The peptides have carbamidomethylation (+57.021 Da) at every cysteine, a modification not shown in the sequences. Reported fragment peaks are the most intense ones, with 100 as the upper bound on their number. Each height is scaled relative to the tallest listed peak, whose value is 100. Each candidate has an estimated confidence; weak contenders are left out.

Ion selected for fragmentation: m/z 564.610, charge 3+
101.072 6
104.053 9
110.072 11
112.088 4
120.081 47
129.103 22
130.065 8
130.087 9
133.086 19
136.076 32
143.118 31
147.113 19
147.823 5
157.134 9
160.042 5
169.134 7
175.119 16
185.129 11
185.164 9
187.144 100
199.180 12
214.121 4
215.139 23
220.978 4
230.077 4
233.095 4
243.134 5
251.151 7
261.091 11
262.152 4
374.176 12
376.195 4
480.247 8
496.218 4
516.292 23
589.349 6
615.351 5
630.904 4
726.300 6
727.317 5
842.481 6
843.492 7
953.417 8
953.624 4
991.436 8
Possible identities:
- TLMELLHQMDGFEK: probable, 90%
Modified residues: none
Chemical formula: C74H118N18O23S2
Calculated monoisotopic mass: 1690.8059 Da
Matched intensity: 54%
From protein: Protease regulatory ATPase subunit 4 (Tb10.70.3930, Q38BP7)
Organism: Trypanosoma brucei
Order not fixed by the main ion series: T1-L2, M3-L6, H7-D10, G11-E13
Peaks accounted for: y1 at 147.11, y4 at 480.25, y8 at 991.44, y8 2+ at 496.22, b2 at 215.14, y1-H2O at 129.10, y1-NH3 at 130.09, a2 at 187.14, int ME-CO at 233.10, int EL at 243.13, int LH at 251.15, int ME at 261.09, int LME at 374.18, Imm-Q at 101.07, Imm-M at 104.05, Imm-H at 110.07, Imm-F at 120.08

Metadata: Sample organism: Trypanosoma brucei. Conditions of this sample: material: cells; time: bloodstream form. Protein cleavage by trypsin. MS instrument: Q Exactive. The software merged each recognised isotope cluster into one peak at charge 1.